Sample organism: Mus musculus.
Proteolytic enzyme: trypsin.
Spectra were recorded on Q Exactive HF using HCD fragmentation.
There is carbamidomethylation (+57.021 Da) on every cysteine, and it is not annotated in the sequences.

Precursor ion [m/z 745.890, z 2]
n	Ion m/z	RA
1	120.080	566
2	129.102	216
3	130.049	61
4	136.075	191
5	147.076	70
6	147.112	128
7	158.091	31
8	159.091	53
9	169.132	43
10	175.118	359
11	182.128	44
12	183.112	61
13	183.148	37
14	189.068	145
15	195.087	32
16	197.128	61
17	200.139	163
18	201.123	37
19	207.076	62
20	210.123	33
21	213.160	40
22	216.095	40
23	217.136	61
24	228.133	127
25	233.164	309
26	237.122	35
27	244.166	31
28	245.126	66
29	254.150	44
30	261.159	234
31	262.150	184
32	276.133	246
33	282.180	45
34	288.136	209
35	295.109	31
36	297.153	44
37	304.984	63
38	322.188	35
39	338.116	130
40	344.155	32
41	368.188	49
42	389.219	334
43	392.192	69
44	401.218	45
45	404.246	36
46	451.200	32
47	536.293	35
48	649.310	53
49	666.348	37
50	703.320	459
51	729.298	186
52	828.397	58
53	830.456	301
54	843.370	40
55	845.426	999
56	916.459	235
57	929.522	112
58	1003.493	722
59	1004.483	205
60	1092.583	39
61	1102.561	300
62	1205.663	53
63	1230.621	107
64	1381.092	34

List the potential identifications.
LFQVSAPVSQQMR
Certainty: 99%
Next best: none close

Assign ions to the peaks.
imm. F 120.080; y(1)-NH3 158.091; internal PV-CO 169.132; y(1) 175.118; internal PV 197.128; internal QV-CO 200.139; internal SQ 216.095; internal QV 228.133; a(2) 233.164; b(2) 261.159; internal FQ 276.133; internal SQQ 344.155; b(3) 389.219; y(5) 649.310; y(7)-NH3 828.397; y(7) 845.426; y(8) 916.459; y(9) 1003.493; y(10) 1102.561; y(11) 1230.621

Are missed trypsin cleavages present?
No, none.